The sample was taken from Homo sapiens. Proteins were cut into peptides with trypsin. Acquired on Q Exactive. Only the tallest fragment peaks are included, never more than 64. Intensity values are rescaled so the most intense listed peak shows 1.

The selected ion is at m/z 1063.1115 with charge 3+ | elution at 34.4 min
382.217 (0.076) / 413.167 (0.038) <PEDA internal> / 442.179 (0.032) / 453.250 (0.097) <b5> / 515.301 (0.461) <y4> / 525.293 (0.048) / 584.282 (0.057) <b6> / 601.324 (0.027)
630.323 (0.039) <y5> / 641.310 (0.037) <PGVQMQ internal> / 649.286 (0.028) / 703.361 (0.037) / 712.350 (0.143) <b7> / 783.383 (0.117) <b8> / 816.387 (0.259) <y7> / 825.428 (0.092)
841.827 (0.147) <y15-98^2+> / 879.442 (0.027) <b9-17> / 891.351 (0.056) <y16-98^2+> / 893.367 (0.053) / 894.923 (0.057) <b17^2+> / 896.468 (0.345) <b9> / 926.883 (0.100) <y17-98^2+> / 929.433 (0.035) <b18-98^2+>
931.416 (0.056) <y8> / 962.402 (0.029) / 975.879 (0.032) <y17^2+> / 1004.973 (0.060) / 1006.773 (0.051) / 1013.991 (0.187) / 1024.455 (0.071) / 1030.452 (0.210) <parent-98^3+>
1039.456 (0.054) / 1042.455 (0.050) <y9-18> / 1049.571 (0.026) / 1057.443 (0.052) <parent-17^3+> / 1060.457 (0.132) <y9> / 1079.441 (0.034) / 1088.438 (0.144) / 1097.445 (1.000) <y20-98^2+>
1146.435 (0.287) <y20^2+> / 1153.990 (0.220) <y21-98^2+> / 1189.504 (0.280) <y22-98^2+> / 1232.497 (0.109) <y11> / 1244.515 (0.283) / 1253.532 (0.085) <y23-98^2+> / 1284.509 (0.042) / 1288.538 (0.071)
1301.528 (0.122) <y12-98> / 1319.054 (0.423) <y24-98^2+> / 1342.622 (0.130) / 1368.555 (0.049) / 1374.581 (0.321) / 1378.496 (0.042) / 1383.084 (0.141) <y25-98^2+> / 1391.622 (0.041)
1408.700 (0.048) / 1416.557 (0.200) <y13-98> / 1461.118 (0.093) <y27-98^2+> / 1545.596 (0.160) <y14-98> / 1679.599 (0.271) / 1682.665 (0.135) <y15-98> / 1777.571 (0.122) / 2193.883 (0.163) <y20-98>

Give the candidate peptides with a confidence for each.
APGVQMQAIPEDAVHEDS(ph)GDEDGEDPDKR
Confidence: 99%

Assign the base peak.
m/z 1097.445 = y20-98^2+; the last 20 residues (PEDAVHEDSGDEDGEDPDKR), charge 2+ after loss of phosphoric acid.

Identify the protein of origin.
Histone deacetylase 2 (HDAC2, Q92769), residues 377 to 405.